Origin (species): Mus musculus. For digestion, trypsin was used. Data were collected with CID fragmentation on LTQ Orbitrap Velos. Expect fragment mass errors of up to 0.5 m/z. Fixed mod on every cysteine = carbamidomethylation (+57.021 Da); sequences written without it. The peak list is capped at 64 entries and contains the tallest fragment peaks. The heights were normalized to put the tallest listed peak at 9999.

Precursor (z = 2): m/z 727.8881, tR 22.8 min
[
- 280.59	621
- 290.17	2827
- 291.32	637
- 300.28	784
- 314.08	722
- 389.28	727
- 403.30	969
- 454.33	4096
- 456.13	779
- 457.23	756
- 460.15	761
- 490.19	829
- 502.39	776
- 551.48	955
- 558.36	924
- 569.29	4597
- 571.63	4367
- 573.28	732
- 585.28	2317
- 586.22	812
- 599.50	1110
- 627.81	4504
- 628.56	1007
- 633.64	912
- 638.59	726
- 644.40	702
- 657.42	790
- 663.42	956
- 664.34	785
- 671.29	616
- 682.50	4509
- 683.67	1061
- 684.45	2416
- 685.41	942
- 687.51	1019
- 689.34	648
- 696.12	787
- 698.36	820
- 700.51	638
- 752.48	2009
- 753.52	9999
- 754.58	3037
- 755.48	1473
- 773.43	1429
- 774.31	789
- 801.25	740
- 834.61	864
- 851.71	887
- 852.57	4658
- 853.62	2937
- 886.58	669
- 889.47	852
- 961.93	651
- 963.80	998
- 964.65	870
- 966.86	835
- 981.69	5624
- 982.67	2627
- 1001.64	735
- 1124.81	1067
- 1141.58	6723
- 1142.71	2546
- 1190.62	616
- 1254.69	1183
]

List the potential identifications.
EAICEVALDYK[+8.0142]K[+8.0142], very high

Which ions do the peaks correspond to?
753.52 is y_6, 1141.58 is y_9, 981.69 is y_8, 852.57 is y_7, 569.29 is y_4, 682.50 is y_5, 627.81 is y_10++, 571.63 is y_9++, 454.33 is y_3, 754.58 is y_6 13C, 853.62 is y_7 13C, 982.67 is y_8 13C, 1142.71 is y_9 13C, 684.45 is b_6-H2O, 585.28 is b_5-H2O, 773.43 is b_7, 1254.69 is y_10, 683.67 is y_5 13C, 663.42 is y_11++, 685.41 is b_6-H2O 13C, 834.61 is y_7-H2O, 586.22 is b_5-H2O 13C, 774.31 is b_7 13C, 456.13 is b_4-H2O, 1001.64 is b_9, 314.08 is b_3, 886.58 is b_8, 291.32 is y_2

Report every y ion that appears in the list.
y2, y3, y4, y5, y6, y7, y8, y9, y10 and y11.

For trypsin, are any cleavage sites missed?
None were missed.

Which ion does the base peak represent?
Peak m/z 753.52 -> y_6: the last 6 residues (ALDYKK), charge 1+.